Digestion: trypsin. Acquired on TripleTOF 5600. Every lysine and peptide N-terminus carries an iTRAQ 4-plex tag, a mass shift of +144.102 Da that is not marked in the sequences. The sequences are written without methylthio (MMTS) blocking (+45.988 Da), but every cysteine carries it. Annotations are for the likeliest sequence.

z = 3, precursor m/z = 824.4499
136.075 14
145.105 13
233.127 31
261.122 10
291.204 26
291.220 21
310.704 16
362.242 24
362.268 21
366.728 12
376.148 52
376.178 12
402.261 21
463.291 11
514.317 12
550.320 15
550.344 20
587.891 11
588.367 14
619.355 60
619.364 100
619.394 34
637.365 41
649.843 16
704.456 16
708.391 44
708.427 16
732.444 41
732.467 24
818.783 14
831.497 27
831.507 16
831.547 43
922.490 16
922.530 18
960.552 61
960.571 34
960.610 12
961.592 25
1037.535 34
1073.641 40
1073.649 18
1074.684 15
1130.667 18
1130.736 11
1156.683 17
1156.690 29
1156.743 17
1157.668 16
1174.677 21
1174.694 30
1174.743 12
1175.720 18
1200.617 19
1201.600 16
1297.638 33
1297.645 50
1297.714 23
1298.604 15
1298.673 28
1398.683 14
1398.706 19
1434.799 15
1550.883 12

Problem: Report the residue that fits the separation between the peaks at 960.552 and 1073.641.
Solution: The spacing of 113.089 matches leucine or isoleucine (L/I), whose residue mass is 113.084.

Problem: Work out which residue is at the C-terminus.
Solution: K, lysine.

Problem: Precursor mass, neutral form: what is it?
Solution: Applying (m/z − 1.00728) × 3 yields 2470.328 Da.

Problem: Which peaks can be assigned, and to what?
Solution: 619.36: b_3, 960.55: b_6, 619.36: y_5-H2O, 376.15: internal PYD, 708.39: y_6, 732.44: b_4, 637.37: y_5, 1073.64: b_7, 1037.54: y_9, 1297.64: y_11, 233.13: internal PY-CO, 1174.69: b_8, 291.22: y_1, 1156.68: b_8-H2O, 704.46: a_4, 831.51: b_5, 922.49: y_8, 1157.67: b_8-NH3, 1434.80: b_10, 136.08: imm Y, 818.78: precursor-NH3 3+, 1398.68: y_12, 366.73: b_4 2+, 463.29: y_3, 261.12: internal PY

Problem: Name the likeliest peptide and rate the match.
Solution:
1. KSDLVELTPYDVDASSTAK - 0.99

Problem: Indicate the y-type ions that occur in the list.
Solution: y1, y3, y5, y6, y8, y9, y11 and y12.

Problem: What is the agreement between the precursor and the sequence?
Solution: Referenced to the computed m/z of 824.4462, the error is +4.5 ppm.

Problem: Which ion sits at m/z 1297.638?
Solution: What appears at m/z 1297.638 is y_11, namely the last 11 residues (PYDVDASSTAK), charge 1+.